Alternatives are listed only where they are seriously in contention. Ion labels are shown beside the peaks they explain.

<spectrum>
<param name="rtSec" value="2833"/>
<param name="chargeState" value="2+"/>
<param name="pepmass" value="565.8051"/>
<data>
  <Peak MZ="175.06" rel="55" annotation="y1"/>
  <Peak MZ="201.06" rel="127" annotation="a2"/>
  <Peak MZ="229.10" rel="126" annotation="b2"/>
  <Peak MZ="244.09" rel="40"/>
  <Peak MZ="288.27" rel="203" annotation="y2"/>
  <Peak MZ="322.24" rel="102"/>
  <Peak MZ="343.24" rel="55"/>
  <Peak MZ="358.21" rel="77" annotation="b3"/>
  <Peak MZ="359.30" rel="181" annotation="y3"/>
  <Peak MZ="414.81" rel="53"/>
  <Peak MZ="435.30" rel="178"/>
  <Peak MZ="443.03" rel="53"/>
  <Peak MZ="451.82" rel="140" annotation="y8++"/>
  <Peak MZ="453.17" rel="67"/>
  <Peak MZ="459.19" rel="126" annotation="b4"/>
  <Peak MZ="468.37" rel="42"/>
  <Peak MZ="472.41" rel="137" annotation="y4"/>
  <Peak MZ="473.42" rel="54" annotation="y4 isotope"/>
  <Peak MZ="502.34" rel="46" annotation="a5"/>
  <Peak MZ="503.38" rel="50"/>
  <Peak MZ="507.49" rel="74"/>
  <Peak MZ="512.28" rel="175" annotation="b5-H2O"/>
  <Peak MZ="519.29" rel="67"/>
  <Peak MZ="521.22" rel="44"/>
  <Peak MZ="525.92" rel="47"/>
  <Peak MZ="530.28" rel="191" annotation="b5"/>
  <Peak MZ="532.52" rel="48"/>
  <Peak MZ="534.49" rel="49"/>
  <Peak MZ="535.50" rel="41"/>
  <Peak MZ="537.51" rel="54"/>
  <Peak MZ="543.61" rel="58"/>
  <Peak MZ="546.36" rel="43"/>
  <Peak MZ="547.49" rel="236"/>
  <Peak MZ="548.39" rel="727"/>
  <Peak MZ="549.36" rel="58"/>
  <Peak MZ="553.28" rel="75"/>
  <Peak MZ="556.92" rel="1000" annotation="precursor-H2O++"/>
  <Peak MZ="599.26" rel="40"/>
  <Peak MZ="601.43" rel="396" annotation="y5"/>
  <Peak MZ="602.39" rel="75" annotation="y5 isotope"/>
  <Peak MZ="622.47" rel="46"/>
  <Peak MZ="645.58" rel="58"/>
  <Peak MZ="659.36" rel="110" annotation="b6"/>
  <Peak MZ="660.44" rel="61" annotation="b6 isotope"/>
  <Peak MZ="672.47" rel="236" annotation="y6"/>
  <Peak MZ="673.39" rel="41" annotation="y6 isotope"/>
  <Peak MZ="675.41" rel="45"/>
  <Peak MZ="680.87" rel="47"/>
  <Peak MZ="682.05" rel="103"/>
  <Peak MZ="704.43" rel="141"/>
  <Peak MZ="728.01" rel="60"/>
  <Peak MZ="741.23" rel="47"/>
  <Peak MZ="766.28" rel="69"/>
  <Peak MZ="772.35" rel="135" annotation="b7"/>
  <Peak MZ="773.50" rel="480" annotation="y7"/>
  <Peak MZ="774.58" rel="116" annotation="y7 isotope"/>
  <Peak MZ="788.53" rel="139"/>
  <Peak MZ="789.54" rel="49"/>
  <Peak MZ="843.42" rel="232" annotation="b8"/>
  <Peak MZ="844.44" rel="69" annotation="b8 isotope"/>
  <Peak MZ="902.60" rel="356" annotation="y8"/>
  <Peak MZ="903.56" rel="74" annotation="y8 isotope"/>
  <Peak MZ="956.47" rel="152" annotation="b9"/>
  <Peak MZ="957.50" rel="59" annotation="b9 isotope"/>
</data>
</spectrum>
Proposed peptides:
  DLETAELAIR, 0.99
Modifications: none
Chemical formula: C48H83N13O18
Precursor error: -2.0 ppm
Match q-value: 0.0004
Observed mass: 1129.596 Da
Order taken from the database: D1-L2

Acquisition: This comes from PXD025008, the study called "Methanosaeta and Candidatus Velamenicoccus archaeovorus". Conditions of this sample: run type: fraction series; organism: Methanosaeta and Candidatus Velamenicoccus archaeovorus (enrichment culture); material: cells; medium: methanogenic medium with limonene as carbon source; fraction: gel slice 01. Digestion was done with trypsin. Acquisition details: instrument LTQ Orbitrap Velos, fragmentation CID. Fragment masses are of low resolution, good to about 0.5 m/z.